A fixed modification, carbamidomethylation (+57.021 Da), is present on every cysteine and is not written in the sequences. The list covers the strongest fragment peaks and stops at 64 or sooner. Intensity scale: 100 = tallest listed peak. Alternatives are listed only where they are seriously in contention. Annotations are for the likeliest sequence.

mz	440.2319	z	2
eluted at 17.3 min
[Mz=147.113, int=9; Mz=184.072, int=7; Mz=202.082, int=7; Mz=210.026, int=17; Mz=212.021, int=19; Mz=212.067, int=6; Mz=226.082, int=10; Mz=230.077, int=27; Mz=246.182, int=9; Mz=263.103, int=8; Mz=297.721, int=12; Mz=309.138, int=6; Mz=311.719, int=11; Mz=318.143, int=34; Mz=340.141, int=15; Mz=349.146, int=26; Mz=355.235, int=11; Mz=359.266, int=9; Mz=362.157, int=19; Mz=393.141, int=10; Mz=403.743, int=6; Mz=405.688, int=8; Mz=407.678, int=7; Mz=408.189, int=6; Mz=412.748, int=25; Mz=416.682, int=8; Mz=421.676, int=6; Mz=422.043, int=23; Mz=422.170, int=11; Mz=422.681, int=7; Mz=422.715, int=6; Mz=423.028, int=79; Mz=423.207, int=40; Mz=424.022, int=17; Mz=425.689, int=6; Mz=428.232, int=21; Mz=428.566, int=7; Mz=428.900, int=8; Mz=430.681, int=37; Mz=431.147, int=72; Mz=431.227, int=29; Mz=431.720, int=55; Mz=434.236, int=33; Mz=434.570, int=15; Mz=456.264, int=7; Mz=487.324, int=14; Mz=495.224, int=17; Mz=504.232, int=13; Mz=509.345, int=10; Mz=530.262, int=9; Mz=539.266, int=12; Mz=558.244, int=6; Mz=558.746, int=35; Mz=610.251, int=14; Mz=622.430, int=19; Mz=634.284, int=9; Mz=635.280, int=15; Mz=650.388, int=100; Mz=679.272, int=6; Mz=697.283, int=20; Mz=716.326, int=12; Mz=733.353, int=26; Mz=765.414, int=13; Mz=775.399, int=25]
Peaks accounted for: 147.113 -> y1 +K | 246.182 -> y2 +V | 359.266 -> y3 +I | 487.324 -> y4 +Q | 650.388 -> y5 +Y | 765.414 -> y6 +D | 230.077 -> b2 +ND | 393.141 -> b3 +Y | 634.284 -> b5 +QI | 733.353 -> b6 +V | 212.067 -> b2-H2O | 716.326 -> b6-NH3 | 202.082 -> a2 | 431.227 -> precursor-H2O²⁺ | 431.720 -> precursor-NH3²⁺
Suggested sequence: NDYQIVK
P(correct): 99%
Other contenders: none
Elemental formula: C39H62N10O13
Error: -0.6 ppm
Intensity explained: 28%
Bonds covered: 6 of 6
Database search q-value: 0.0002
Neutral mass: 878.449 Da

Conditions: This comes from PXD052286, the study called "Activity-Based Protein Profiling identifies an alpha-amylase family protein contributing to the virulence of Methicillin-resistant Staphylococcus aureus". The sample material stems from Staphylococcus aureus. Live cells labelled with biotinylated probes (2 µM) or DMSO, lysed in RIPA, streptavidin enrichment, on-bead trypsin digestion, C18 cleanup; nanoLC C18 60 min gradient, Orbitrap Exploris 480 DDA Top20; Proteome Discoverer 2.5. Conditions of this sample: strain: USA300 JE2; material: cells; medium: tryptic soy agar with 100 mM MgCl2; time: 24 h growth; extract: streptavidin enrichment of probe-labelled proteins. The enzyme used for digestion was trypsin. MS2 fragmentation method: CID.